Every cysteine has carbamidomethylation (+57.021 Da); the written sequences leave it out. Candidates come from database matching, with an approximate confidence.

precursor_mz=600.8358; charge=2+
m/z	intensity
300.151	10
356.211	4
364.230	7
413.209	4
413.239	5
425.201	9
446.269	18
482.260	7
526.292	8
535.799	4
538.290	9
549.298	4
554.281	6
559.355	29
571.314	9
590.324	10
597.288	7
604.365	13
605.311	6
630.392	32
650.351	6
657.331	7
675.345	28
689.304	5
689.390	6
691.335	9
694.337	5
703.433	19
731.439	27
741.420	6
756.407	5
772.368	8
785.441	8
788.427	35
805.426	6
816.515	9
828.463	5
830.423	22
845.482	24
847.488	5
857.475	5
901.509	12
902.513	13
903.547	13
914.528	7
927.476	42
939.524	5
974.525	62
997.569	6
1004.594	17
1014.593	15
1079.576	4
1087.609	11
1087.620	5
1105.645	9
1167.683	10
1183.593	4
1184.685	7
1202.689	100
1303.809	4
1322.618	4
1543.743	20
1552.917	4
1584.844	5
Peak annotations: y3 +YDK (425.201), y4 +L (538.290), y5 +H (675.345), y6 +L (788.427), y7 +I (901.509), y8 +I (1014.593), b3 +GEI (300.151), b4 +I (413.239), b8 (939.524), y5-H2O (657.331), y8-NH3 (997.569), y7 13C (902.513)
Possible peptides: {"GEIILHLYDK": 0.99}
Modifications: none
Calculated monoisotopic mass: 1199.6550 Da
Precursor mass error: +1.7 ppm
Intensity explained: 18%
Backbone bonds with an ion: 7 of 9
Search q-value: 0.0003
Taxon: Mus musculus
Precursor neutral mass: 1199.657 Da
Cleavage: one end was not made by the enzyme

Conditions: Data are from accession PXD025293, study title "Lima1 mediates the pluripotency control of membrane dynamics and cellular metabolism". The sample analysed here came from Mus musculus. Sample details: treatment: proximity-dependent biotinylation of Lima1 interactors; extract: anti-biotin antibody enrichment of biotinylated peptides. Cleaved with trypsin. Which instrument? timsTOF Pro. Processing: isotope clusters collapsed and converted to charge 1; other peaks left as measured.